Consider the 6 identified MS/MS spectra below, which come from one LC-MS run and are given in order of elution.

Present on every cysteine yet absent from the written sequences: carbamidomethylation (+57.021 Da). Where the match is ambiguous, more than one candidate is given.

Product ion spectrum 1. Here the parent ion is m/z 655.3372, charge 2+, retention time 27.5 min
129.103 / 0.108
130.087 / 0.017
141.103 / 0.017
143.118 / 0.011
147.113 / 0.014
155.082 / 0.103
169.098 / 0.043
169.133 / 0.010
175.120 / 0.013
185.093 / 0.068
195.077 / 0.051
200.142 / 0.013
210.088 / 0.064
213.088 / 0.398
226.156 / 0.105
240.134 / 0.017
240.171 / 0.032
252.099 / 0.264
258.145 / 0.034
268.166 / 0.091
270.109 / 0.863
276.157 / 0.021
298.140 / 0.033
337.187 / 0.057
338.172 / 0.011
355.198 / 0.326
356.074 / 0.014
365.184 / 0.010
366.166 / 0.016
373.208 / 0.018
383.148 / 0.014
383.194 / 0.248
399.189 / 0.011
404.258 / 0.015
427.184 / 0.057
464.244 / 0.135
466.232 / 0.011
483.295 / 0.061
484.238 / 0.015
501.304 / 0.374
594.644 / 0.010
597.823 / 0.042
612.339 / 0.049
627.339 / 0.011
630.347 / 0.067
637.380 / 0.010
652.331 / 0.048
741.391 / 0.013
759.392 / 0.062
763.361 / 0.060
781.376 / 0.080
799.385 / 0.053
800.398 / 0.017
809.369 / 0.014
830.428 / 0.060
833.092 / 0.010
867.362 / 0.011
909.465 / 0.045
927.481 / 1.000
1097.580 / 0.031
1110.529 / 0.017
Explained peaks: [(147.113, "y1 +K"), (276.157, "y2 +E"), (501.304, "y4 +PK"), (630.347, "y5 +E"), (759.392, "y6 +E"), (830.428, "y7 +A"), (927.481, "y8 +P"), (464.244, "y8^2"), (1097.580, "y10 +GL"), (597.823, "y11^2 +P"), (213.088, "b2 +DP"), (270.109, "b3 +G"), (383.194, "b4 +L"), (809.369, "b8"), (129.103, "y1-18"), (130.087, "y1-17"), (258.145, "y2-18"), (483.295, "y4-18"), (612.339, "y5-18"), (909.465, "y8-18"), (195.077, "b2-18"), (252.099, "b3-18"), (365.184, "b4-18"), (185.093, "a2"), (355.198, "a4"), (781.376, "a8"), (141.103, "internal-PA-28"), (155.082, "internal-PG"), (169.098, "internal-PA"), (226.156, "internal-PK"), (268.166, "internal-PGL"), (298.140, "internal-PAE"), (427.184, "internal-PAEE"), (484.238, "internal-EEPK"), (652.331, "internal-PAEEPK")]
Likeliest peptide: DPGLPAEEPKEK (secure, 99%)
Chemical formula: C57H92N14O21 | Error: +2.8 ppm | Matched intensity: 90%

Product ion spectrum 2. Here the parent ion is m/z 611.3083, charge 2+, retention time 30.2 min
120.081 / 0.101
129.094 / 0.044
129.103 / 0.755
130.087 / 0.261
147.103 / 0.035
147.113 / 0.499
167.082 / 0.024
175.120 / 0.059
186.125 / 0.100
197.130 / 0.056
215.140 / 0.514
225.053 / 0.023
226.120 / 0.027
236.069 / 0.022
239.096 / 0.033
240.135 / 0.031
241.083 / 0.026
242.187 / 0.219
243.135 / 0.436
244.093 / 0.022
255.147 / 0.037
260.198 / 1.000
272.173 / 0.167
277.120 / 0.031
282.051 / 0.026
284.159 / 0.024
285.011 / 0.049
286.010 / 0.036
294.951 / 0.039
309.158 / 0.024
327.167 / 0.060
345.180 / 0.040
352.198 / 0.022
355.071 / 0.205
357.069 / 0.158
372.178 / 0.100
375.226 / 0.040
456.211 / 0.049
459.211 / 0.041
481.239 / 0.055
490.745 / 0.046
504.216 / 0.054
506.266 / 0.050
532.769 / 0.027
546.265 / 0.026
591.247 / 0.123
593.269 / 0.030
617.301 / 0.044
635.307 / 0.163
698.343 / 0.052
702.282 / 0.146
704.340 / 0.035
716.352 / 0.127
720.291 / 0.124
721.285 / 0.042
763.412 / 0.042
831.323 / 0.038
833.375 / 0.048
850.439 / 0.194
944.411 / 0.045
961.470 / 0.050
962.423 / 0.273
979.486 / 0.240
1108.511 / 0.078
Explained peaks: [(147.113, "y1 +K"), (260.198, "y2 +I"), (375.226, "y3 +D"), (506.266, "y4 +M"), (635.307, "y5 +E"), (763.412, "y6 +K"), (850.439, "y7 +S"), (979.486, "y8 +E"), (1108.511, "y9 +E"), (243.135, "b2 +LE"), (372.178, "b3 +E"), (459.211, "b4 +S"), (716.352, "b6 +KE"), (962.423, "b8 +MD"), (129.103, "y1-18"), (130.087, "y1-17"), (242.187, "y2-18"), (617.301, "y5-18"), (309.158, "y5-18^2"), (961.470, "y8-18"), (481.239, "y8-18^2"), (698.343, "b6-18"), (944.411, "b8-18"), (215.140, "a2"), (327.167, "internal-ESK-18"), (345.180, "internal-ESK"), (504.216, "internal-KEMD")]
Likeliest peptide: LEESKEMDIK (secure, 99%)
Chemical formula: C51H88N12O20S | Error: +5.1 ppm | Matched intensity: 72%

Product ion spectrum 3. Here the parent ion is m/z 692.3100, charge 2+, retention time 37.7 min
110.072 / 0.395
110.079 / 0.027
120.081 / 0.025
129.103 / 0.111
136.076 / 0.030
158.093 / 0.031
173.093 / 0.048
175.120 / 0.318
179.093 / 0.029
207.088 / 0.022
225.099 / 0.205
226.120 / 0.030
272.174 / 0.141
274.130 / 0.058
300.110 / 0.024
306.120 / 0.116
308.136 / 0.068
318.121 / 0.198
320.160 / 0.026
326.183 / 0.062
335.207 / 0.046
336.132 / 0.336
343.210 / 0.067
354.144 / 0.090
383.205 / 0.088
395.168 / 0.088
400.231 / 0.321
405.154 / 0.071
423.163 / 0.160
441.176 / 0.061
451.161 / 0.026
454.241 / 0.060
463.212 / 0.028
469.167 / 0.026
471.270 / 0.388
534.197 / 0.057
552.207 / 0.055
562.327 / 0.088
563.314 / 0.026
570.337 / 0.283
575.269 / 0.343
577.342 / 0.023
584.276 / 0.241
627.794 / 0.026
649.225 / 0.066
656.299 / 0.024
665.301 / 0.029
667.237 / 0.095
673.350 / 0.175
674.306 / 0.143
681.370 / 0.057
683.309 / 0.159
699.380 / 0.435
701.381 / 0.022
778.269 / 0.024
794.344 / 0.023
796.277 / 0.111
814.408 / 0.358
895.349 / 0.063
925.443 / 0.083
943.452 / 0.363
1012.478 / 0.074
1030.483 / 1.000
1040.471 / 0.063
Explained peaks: [(175.120, "y1 +R"), (343.210, "y3 +PA"), (400.231, "y4 +G"), (471.270, "y5 +A"), (570.337, "y6 +V"), (699.380, "y7 +E"), (814.408, "y8 +D"), (943.452, "y9 +E"), (1030.483, "y10 +S"), (584.276, "y11^2 +H"), (627.794, "y12^2 +S"), (354.144, "b3 +ESH"), (441.176, "b4 +S"), (158.093, "y1-17"), (326.183, "y3-17"), (383.205, "y4-17"), (454.241, "y5-17"), (681.370, "y7-18"), (925.443, "y9-18"), (1012.478, "y10-18"), (575.269, "y11-18^2"), (336.132, "b3-18"), (423.163, "b4-18"), (552.207, "b5-18"), (667.237, "b6-18"), (796.277, "b7-18"), (895.349, "b8-18"), (683.309, "parent-18^2"), (207.088, "internal-SH-18"), (225.099, "internal-SH"), (226.120, "internal-AGP"), (469.167, "internal-HSED"), (110.072, "immonium H")]
Likeliest peptide: ESHSEDEVAGPAR (secure, 99%)
Chemical formula: C55H86N18O24 | Error: -0.6 ppm | Matched intensity: 77%

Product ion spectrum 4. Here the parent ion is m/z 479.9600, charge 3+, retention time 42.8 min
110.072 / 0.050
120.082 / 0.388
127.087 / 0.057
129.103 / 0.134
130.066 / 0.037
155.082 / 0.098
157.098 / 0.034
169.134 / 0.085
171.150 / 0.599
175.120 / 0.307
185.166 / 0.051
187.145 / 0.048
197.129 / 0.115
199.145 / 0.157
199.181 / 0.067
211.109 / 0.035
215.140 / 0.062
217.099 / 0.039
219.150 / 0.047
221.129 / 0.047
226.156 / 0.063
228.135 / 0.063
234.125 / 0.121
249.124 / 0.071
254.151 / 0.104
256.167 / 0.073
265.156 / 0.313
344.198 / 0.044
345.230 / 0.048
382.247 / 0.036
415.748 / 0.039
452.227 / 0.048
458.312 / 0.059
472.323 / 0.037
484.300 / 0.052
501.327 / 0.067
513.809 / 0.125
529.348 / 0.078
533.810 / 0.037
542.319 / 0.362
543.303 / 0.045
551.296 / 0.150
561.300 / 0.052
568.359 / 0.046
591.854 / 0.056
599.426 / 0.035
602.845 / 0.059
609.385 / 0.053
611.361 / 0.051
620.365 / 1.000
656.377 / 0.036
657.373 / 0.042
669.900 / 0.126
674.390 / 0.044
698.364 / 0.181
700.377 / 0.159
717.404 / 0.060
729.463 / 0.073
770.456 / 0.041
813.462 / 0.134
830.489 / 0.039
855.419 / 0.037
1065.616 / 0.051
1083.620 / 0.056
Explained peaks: [(175.120, "y1 +R"), (501.327, "y4 +GLR"), (717.404, "y6 +SE"), (830.489, "y7 +L"), (415.748, "y7^2"), (513.809, "y9^2 +PV"), (542.319, "y10^2 +G"), (591.854, "y11^2 +V"), (620.365, "y12^2 +G"), (669.900, "y13^2 +V"), (199.145, "b2 +VV"), (256.167, "b3 +G"), (484.300, "y4-17"), (700.377, "y6-17"), (813.462, "y7-17"), (1065.616, "y10-18"), (533.810, "y10-17^2"), (611.361, "y12-18^2"), (171.150, "a2"), (127.087, "internal-GP-28"), (129.103, "internal-VG-28"), (155.082, "internal-GP"), (157.098, "internal-VG"), (169.134, "internal-PV-28"), (197.129, "internal-PV"), (254.151, "internal-VGP")]
Likeliest peptide: VVGVGPVLSEGLRR (secure, 99%)
Chemical formula: C63H112N20O18 | Error: +8.2 ppm | Matched intensity: 60%

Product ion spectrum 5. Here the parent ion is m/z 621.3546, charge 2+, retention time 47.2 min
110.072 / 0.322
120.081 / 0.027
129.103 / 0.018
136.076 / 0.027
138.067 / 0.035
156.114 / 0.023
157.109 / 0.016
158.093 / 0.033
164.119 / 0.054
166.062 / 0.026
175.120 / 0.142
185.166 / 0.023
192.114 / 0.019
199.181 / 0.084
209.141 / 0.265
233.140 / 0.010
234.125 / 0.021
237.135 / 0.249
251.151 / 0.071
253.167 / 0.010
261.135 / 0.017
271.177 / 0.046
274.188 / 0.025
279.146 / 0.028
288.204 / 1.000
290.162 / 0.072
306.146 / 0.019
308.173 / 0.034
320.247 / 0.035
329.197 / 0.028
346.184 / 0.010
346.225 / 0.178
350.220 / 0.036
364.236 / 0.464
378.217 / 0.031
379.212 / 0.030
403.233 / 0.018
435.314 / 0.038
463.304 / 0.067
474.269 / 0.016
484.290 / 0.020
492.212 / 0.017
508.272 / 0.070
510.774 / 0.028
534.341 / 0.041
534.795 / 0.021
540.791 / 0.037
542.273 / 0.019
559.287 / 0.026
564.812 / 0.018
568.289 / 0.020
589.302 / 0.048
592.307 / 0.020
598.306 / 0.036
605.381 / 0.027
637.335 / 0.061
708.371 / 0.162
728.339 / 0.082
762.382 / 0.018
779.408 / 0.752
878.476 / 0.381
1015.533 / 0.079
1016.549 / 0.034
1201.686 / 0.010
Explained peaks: [(175.120, "y1 +R"), (288.204, "y2 +L"), (403.233, "y3 +D"), (474.269, "y4 +A"), (637.335, "y5 +Y"), (708.371, "y6 +A"), (779.408, "y7 +A"), (878.476, "y8 +V"), (1015.533, "y9 +H"), (508.272, "y9^2"), (564.812, "y10^2 +I"), (364.236, "b3 +LIH"), (463.304, "b4 +V"), (534.341, "b5 +A"), (605.381, "b6 +A"), (157.109, "y1-18"), (158.093, "y1-17"), (271.177, "y2-17"), (762.382, "y7-17"), (346.225, "b3-18"), (199.181, "a2"), (209.141, "internal-HV-28"), (237.135, "internal-HV"), (251.151, "internal-IH"), (306.146, "internal-AAY"), (308.173, "internal-HVA"), (350.220, "internal-IHV"), (379.212, "internal-HVAA"), (110.072, "immonium H"), (136.076, "immonium Y")]
Likeliest peptide: LIHVAAYADLR (secure, 99%)
Chemical formula: C57H92N16O15 | Error: +1.5 ppm | Matched intensity: 83%

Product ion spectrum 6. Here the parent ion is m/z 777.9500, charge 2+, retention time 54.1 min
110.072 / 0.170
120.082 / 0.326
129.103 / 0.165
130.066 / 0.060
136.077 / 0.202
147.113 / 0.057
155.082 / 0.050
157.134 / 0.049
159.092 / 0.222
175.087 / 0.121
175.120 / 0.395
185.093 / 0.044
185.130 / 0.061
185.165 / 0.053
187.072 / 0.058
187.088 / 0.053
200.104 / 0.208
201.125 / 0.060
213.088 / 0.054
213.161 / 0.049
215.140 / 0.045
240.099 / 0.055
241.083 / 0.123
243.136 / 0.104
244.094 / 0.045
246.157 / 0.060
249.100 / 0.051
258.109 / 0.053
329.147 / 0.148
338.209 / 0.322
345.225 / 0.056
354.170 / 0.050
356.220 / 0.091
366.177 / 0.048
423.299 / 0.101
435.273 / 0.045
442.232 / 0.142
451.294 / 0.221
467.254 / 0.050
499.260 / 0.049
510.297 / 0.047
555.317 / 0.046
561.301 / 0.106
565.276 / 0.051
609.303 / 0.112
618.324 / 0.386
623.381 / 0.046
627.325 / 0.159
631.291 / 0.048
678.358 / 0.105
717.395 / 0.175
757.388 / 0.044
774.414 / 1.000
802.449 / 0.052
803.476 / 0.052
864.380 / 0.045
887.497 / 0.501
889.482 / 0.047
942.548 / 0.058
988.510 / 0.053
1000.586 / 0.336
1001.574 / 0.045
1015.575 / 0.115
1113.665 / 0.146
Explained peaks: [(175.120, "y1 +R"), (345.225, "y3 +AV"), (561.301, "y5 +SE"), (618.324, "y6 +G"), (717.395, "y7 +V"), (774.414, "y8 +G"), (887.497, "y9 +L"), (1000.586, "y10 +L"), (1113.665, "y11 +L"), (757.388, "y8-17"), (338.209, "internal-ELL-18"), (356.220, "internal-ELL")]
Likeliest peptide: [+43.0058]-RELLLLGVGSEAVR (secure, 99%)
Chemical formula: C67H119N21O21 | Error: -2.2 ppm | Matched intensity: 44%

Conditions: Origin (species): Homo sapiens. The experiment used HCD for fragmentation.